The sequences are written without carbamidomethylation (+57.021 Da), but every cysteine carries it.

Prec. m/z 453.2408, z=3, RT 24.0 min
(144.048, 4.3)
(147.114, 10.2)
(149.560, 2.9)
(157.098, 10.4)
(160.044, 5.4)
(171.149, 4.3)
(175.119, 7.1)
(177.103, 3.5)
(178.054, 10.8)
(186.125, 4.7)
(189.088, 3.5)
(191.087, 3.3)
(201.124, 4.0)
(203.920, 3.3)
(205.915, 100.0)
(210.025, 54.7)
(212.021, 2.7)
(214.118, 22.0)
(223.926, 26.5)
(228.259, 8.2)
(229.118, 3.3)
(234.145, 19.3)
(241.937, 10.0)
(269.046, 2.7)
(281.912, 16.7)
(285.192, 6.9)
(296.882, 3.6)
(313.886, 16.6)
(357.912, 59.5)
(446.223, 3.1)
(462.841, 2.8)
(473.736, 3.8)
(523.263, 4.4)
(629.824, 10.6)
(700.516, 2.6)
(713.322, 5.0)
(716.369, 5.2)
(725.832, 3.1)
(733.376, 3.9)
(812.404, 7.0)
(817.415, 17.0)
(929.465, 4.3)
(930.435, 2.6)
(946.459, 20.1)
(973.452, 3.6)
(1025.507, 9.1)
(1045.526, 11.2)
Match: VGGVVETNRPDSK [near certain]
Modified residues: none | Elemental formula: C56H96N18O21 | Monoisotopic mass: 1356.6997 Da | Error: +0.6 ppm | Explained intensity: 26% | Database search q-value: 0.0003 | Precursor neutral mass: 1356.701 Da | Stretches of unproven order: N8-R9, P10-D11
Peak annotations:
mz,ion
147.114,y1
234.145,y2
446.223,y4
716.369,y6
817.415,y7
946.459,y8
473.736,y8²⁺
1045.526,y9
523.263,y9²⁺
629.824,y12²⁺
157.098,b2
214.118,b3
186.125,a3

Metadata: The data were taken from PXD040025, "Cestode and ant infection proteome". Taxon: Temnothorax nylanderi. Peptides were produced with trypsin as the protease. Setup: Q Exactive HF, HCD.